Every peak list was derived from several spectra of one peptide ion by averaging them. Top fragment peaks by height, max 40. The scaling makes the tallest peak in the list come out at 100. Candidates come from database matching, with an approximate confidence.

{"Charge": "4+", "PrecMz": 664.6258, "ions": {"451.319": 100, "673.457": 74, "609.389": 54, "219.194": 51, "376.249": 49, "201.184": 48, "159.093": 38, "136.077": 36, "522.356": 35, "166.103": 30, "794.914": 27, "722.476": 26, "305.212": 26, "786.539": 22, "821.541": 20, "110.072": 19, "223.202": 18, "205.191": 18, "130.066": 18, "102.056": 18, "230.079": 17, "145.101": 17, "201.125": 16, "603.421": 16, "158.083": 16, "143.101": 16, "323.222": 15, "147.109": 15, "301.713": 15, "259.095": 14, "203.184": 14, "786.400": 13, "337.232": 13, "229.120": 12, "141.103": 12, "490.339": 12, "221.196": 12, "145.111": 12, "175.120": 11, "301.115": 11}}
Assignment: [iTRAQ8plex]-AILALSDNDADNAFVVLSAK[iTRAQ8plex]
ID confidence: good, 90%
Chemical formula: C104[13C]14H195N29[15N]2O37
Share of listed intensity explained: 41%
Backbone bonds with an ion: 8 of 19
Protein: Voltage-gated potassium channel Kch (kch, P31069)
Species: Escherichia coli
Ions assigned:
m/z 301.115: int(NDA)
m/z 305.212: whole tag
m/z 376.249: b(1)
m/z 451.319: y(1)
m/z 522.356: y(2)
m/z 609.389: y(3)
m/z 673.457: b(4)
m/z 722.476: y(4)
m/z 786.539: b(5)
m/z 821.541: y(5)

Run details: Source species: Escherichia coli. These are HCD spectra.